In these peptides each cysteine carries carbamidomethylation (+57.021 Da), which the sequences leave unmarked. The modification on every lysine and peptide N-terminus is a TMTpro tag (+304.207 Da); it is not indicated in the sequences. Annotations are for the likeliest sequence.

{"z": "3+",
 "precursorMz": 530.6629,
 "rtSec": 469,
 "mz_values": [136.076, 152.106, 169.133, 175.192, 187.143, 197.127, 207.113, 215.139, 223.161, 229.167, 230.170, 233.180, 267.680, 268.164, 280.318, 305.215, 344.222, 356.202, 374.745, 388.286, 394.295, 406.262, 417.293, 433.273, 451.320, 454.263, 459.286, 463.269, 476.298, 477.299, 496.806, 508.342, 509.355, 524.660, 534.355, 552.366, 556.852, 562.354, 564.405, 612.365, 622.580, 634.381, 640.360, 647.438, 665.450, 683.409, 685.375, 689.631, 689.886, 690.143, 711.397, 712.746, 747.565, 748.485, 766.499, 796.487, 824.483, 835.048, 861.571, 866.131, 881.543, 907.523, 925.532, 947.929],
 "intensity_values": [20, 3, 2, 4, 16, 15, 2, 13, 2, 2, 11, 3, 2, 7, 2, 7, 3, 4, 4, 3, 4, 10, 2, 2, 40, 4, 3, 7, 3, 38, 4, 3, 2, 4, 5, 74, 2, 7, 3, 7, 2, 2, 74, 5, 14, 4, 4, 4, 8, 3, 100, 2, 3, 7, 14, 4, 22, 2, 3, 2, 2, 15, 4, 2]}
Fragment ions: 451.320 y1 +K | 552.366 y2 +T | 665.450 y3 +L | 766.499 y4 +T | 406.262 b1 +T | 477.299 b2 +A | 640.360 b3 +Y | 711.397 b4 +A | 824.483 b5 +L | 925.532 b6 +T | 534.355 y2-H2O | 267.680 y2-H2O++ | 647.438 y3-H2O | 748.485 y4-H2O | 374.745 y4-H2O++ | 861.571 y5-H2O | 459.286 b2-H2O | 907.523 b6-H2O | 612.365 a3 | 796.487 a5 | 524.660 prec-H2O+++ | 187.143 LT-CO internal | 197.127 LT-H2O internal | 215.139 LT internal | 136.076 Y immonium | 305.215 whole tag
Top hit: TAYALTLTK
Estimated probability: 0.99
Not ruled out: none found
PTMs: only the fixed ones
Molecular formula: C61[13C]14H126N12[15N]4O20
Intensity explained: 79%
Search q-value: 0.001
Observed mass: 1588.967 Da
Peptide ends: one end was not made by the enzyme

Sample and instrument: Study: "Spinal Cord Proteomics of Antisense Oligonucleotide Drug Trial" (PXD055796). Taxonomy: Homo sapiens. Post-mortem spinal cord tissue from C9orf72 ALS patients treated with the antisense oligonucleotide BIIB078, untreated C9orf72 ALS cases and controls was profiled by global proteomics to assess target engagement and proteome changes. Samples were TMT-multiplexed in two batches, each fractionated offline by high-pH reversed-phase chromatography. Conditions of this sample: run type: fraction series; material: spinal cord tissue; extract: high-pH reversed-phase peptide fraction; fraction: 25. Proteins were subjected to digestion with trypsin. Which instrument and fragmentation? Orbitrap Astral and HCD.